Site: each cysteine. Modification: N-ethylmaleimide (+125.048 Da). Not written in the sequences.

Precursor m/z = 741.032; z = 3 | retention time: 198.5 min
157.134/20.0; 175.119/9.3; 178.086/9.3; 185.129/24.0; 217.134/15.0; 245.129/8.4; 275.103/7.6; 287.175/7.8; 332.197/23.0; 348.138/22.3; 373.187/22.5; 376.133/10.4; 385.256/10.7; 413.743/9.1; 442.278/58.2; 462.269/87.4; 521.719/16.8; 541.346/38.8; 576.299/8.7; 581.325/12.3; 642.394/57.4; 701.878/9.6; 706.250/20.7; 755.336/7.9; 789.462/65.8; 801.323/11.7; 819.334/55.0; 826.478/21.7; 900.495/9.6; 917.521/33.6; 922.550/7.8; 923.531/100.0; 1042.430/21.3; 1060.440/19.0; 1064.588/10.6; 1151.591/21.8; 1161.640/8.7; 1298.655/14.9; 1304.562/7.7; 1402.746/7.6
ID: (ac)-YSEM(ox)HIPGSPFQFTVGPLR
Confidence: favoured
Observed mass: 2220.074 Da
Peaks accounted for: y7 (789.46), y4 (442.28), y6 (642.39), b6 (819.33), y5 (541.35), y8 (917.52), internal PFQ (373.19), b9-H2O (1042.43), b5 (706.25), b9 (1060.44), b9-H2O 2+ (521.72), internal PF-CO (217.13), y10 2+ (581.33), b6-H2O (801.32), y3 (385.26), y9 (1064.59), y13 2+ (701.88), y8-NH3 (900.50), a1 (178.09), y1 (175.12), y10 (1161.64), internal PF (245.13), b6-CH4SO (755.34), b11 (1304.56), y13 (1402.75), b2-H2O (275.10)

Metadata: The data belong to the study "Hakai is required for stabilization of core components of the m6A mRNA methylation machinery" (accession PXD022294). Species: Drosophila melanogaster. The sample: strain: S2R+; material: cells; genotype: control knockdown (lacZ dsRNA). The peptides come from proteins digested with trypsin. Tandem mass spectra were obtained on Q Exactive Plus by means of HCD fragmentation.